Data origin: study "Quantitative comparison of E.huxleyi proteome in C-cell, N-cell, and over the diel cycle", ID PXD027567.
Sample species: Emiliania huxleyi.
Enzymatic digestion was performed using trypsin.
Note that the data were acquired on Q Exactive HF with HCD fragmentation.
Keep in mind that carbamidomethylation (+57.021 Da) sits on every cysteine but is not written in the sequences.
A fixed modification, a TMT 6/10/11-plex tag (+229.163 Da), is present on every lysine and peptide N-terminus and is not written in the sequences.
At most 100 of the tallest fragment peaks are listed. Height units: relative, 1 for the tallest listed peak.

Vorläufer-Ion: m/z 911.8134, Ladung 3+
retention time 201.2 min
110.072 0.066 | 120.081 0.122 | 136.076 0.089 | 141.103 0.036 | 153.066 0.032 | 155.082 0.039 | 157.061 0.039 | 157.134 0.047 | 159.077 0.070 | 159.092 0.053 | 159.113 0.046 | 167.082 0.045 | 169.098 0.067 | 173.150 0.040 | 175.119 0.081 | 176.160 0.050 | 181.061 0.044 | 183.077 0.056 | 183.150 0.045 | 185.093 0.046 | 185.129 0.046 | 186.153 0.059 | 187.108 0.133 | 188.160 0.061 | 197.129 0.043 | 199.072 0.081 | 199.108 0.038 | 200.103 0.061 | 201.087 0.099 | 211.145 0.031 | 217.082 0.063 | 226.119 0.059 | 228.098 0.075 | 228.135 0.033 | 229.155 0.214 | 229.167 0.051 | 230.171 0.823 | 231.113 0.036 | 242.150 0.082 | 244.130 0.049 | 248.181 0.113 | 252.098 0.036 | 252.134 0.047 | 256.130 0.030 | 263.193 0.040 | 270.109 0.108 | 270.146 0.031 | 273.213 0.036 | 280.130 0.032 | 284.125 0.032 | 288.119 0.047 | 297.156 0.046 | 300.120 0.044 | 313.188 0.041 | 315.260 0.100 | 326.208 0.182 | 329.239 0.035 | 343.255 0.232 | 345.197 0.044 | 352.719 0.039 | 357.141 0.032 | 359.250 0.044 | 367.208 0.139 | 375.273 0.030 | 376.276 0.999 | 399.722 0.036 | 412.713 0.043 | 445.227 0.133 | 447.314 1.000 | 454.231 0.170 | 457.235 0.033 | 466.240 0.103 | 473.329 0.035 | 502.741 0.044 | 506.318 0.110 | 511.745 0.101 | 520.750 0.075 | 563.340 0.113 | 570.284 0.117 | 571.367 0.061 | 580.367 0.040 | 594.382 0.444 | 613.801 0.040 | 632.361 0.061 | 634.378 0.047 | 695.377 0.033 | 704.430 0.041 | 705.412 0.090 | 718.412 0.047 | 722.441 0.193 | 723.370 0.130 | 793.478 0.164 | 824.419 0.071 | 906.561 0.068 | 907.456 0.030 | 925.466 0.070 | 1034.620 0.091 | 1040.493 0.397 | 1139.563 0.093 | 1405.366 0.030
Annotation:
- y1, 376.276
- y2, 447.314
- y3, 594.382
- y4, 722.441
- y5, 793.478
- y6, 906.561
- y8, 1034.620
- b1, 343.255
- b2, 506.318
- b3, 563.340
- b4, 723.370
- b5, 824.419
- b6, 925.466
- b7, 1040.493
- b8, 1139.563
- y1-NH3, 359.250
- y4-H2O, 704.430
- y4-NH3, 705.412
- b6-H2O, 907.456
- a1, 315.260
- a4, 695.377
- int(AL-CO), 157.134
- int(SA), 159.077
- int(VS-CO), 159.113
- int(VS-H2O), 169.098
- int(AE-H2O), 183.077
- int(AL), 185.129
- int(VS), 187.108
- int(TD-H2O), 199.072
- int(AQ), 200.103
- int(AE), 201.087
- int(TD), 217.082
- int(SVG-H2O), 226.119
- int(VGA), 228.135
- int(GAL), 242.150
- int(SVG), 244.130
- int(SAE-H2O), 270.109
- int(SAE), 288.119
- int(LAQ), 313.188
- immonium F, 120.081
- immonium Y, 136.076
- whole tag, 230.171
Best match: IYGCTTDVSSAESVGALAQFAK
Reliability: very strong
Also possible: none found
Monoisotopic mass: 2732.4097 Da
Matched intensity: 66%
Cleavages seen: 15 of 21
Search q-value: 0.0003
Neutral mass: 2732.418 Da
Stretches of unproven order: S9-V14, G15-A16